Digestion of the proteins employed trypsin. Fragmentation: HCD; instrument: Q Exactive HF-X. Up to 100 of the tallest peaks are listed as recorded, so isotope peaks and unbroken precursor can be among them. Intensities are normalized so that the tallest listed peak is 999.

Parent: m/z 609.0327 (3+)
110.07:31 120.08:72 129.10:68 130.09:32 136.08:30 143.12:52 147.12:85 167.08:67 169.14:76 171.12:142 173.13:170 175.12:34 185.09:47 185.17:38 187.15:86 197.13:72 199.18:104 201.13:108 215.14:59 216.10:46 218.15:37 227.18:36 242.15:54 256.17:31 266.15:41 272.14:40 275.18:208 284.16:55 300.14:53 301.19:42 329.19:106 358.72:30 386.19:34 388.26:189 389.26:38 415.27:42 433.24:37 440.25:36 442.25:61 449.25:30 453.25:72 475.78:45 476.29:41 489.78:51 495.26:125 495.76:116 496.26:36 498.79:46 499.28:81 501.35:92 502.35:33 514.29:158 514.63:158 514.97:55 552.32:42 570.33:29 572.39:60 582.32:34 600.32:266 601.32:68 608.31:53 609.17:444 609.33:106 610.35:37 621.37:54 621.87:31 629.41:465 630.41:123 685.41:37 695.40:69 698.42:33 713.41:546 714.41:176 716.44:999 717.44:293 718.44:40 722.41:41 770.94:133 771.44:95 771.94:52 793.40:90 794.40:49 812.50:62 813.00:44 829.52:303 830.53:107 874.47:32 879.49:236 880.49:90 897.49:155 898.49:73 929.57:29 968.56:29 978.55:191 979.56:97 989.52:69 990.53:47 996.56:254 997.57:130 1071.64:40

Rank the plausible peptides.
1. TITHFIPSVISGAIIGAK - 0.99

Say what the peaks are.
110.07	Imm-H
120.08	Imm-F
129.10	y1-H2O+
130.09	y1-NH3+
143.12	internal IG-CO
147.12	y1+
167.08	internal PS-H2O
171.12	internal IG
185.09	internal PS
187.15	a2+
197.13	b2-H2O+
199.18	internal II-CO
201.13	y2-NH3+
215.14	b2+
216.10	internal SGA
218.15	y2+
227.18	internal II
242.15	internal GAI
266.15	internal PSV-H2O
275.18	y3+
284.16	internal PSV
329.19	internal ISGA
358.72	y8++
388.26	y4+
389.26	y4+ isotope
415.27	y9++
440.25	b8-H2O++
449.25	b8++
453.25	b4+
489.78	b9-H2O++
498.79	b9++
501.35	y5+
502.35	y5+ isotope
572.39	y6+
582.32	b5-H2O+
600.32	b5+
601.32	b5+ isotope
629.41	y7+
630.41	y7+ isotope
685.41	a6+
695.40	b6-H2O+
713.41	b6+
714.41	b6+ isotope
716.44	y8+
717.44	y8+ isotope
718.44	y8+ 2nd isotope
812.50	y9-NH3+
829.52	y9+
830.53	y9+ isotope
879.49	b8-H2O+
880.49	b8-H2O+ isotope
897.49	b8+
898.49	b8+ isotope
978.55	b9-H2O+
979.56	b9-H2O+ isotope
996.56	b9+
997.57	b9+ isotope

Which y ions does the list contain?
y1, y2, y3, y4, y5, y6, y7, y8 and y9.

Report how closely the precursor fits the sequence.
The calculated m/z comes out at 609.0242, for an error of +13.9 ppm.

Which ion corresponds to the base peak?
m/z 716.44 represents y8+, namely the last 8 residues (SGAIIGAK), charge 1+.

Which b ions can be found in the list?
b2, b4, b5, b6, b8 and b9.